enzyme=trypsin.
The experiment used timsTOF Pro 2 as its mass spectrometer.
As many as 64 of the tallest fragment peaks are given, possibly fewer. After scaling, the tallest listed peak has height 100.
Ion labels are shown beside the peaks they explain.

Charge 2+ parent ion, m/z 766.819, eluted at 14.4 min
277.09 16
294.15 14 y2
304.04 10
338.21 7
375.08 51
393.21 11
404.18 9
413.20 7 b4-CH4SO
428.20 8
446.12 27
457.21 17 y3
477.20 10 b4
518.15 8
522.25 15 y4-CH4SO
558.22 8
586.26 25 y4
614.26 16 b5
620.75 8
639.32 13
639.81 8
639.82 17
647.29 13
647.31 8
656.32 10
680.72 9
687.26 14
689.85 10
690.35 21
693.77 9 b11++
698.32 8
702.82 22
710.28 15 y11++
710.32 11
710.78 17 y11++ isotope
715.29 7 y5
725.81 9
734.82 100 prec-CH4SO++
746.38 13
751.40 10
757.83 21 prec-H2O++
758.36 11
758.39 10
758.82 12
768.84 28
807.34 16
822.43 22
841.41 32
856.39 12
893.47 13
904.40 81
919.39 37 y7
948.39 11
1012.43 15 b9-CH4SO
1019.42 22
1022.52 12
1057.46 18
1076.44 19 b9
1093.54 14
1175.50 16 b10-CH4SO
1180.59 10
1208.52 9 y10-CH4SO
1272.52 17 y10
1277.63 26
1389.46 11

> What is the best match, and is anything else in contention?
LM(+15.99)ESHGFEEYM(+15.99)K, 0.99

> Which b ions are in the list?
b4, b5, b9 and b11.

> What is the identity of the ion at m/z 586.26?
For m/z 586.26, the assignment is y4: the last 4 residues (EYMK), charge 1+.

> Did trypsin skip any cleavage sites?
No missed sites.